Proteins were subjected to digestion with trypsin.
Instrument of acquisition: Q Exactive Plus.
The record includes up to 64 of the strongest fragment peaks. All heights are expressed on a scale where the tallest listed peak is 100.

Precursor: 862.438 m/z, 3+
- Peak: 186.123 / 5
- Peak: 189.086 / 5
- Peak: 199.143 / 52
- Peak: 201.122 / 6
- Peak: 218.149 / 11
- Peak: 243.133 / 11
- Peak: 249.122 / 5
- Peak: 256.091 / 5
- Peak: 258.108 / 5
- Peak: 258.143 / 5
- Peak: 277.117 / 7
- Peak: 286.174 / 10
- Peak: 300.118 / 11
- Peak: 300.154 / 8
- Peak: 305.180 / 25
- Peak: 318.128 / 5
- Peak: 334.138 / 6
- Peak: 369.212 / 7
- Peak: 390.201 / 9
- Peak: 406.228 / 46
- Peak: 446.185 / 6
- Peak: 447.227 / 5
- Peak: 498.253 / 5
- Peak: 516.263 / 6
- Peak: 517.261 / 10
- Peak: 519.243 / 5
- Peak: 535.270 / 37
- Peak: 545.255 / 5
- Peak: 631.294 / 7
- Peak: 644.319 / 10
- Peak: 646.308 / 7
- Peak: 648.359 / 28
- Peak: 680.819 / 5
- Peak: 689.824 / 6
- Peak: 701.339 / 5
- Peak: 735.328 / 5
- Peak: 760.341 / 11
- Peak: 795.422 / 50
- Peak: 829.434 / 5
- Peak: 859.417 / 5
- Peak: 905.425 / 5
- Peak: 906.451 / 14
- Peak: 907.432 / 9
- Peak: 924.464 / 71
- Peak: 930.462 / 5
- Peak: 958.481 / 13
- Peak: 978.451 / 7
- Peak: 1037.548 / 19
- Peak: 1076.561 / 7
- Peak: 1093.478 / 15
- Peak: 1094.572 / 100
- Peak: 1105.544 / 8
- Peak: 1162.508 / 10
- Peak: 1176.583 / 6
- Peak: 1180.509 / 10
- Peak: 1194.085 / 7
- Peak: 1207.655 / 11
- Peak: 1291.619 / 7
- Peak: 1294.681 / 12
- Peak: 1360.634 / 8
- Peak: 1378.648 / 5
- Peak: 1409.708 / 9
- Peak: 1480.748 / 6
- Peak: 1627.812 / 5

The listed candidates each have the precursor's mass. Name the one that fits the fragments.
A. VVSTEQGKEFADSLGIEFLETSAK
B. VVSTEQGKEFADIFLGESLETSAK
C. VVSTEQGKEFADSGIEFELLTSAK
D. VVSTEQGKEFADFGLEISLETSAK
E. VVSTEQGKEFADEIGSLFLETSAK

Pick A, VVSTEQGKEFADSLGIEFLETSAK. Matched fragment ions of the b and y series: 28 for A, 21 for B, 23 for C, 21 for D and 22 for E.

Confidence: very high
Peak annotations:
- 218.149: y(2)
- 305.180: y(3)
- 406.228: y(4)
- 535.270: y(5)
- 648.359: y(6)
- 795.422: y(7)
- 924.464: y(8)
- 1037.548: y(9)
- 1094.572: y(10)
- 1207.655: y(11)
- 1294.681: y(12)
- 1409.708: y(13)
- 1480.748: y(14)
- 1627.812: y(15)
- 1194.085: y(22)^2+
- 199.143: b(2)
- 286.174: b(3)
- 516.263: b(5)
- 644.319: b(6)
- 701.339: b(7)
- 829.434: b(8)
- 958.481: b(9)
- 1105.544: b(10)
- 1176.583: b(11)
- 1291.619: b(12)
- 646.308: b(12)^2+
- 1378.648: b(13)
- 689.824: b(13)^2+
- 201.122: y(2)-NH3
- 517.261: y(5)-H2O
- 906.451: y(8)-H2O
- 907.432: y(8)-NH3
- 1076.561: y(10)-H2O
- 369.212: b(4)-H2O
- 498.253: b(5)-H2O
- 1360.634: b(13)-H2O
- 680.819: b(13)-H2O^2+
- 186.123: int GK
- 189.086: int ST
- 243.133: int IE
- 249.122: int EF-CO
- 258.108: int EQ
- 258.143: int KE
- 277.117: int EF
- 300.118: int STE-H2O
- 300.154: int GIE
- 318.128: int STE
- 334.138: int FAD
- 390.201: int IEF
- 446.185: int STEQ
- 519.243: int EFLE